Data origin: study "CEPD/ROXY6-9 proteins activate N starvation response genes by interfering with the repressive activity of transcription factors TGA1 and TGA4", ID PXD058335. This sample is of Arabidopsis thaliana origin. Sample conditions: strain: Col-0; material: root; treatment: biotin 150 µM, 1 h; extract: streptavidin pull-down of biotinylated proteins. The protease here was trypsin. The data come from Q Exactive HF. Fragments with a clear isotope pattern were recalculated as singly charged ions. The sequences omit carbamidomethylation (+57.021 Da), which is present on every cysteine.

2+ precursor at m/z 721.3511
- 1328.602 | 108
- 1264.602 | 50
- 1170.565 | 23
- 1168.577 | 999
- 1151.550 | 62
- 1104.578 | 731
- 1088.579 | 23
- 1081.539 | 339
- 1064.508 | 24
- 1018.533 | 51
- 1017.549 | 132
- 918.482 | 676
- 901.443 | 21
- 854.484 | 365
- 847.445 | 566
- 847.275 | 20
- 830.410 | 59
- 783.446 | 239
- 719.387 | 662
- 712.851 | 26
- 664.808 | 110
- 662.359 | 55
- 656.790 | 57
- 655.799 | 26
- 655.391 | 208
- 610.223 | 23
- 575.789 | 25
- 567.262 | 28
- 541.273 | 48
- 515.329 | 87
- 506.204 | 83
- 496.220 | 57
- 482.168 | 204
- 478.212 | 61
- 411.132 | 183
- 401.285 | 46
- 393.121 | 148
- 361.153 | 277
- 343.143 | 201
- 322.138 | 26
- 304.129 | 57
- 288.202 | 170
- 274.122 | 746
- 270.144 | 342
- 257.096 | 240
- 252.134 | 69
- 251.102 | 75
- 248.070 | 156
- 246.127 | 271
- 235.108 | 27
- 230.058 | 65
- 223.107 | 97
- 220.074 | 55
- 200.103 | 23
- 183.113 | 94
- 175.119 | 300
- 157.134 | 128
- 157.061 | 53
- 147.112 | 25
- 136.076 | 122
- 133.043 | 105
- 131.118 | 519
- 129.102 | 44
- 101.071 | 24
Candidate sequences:
1. ICSYAQGM[Oxidation]NLLR: 50%
2. ICSYAQGM[Oxidation]NLIR: 50%
Observed mass: 1440.688 Da
What each peak is, assuming the first: y1 +R = 175.119, y2 +L = 288.202, y3 +L = 401.285, y4 +N = 515.329, y5 +M[Oxidation] = 662.359, y6 +G = 719.387, y7 +Q = 847.445, y8 +A = 918.482, y9 +Y = 1081.539, y9 2+ = 541.273, y10 +S = 1168.577, y11 +C = 1328.602, y11 2+ = 664.808, b2 +IC = 274.122, b3 +S = 361.153, y6-CH4SO = 655.391, y7-CH4SO = 783.446, y7-NH3 = 830.410, y8-CH4SO = 854.484, y9-CH4SO = 1017.549, y9-NH3 = 1064.508, y10-CH4SO = 1104.578, y10-NH3 = 1151.550, y10-H2O 2+ = 575.789, y11-CH4SO = 1264.602, y11-H2O 2+ = 655.799, b3-H2O = 343.143, b4-H2O = 506.204, a2 = 246.127, int AQ = 200.103, int CS-CO = 220.074, int SY-CO = 223.107, int CS-H2O = 230.058, int YA = 235.108, int CS = 248.070, int SY = 251.102, int SYA-H2O = 304.129, int SYA = 322.138, int CSY-H2O = 393.121, int CSY = 411.132, int CSYA = 482.168, Imm-Q = 101.071, Imm-C(cam) = 133.043, Imm-Y = 136.076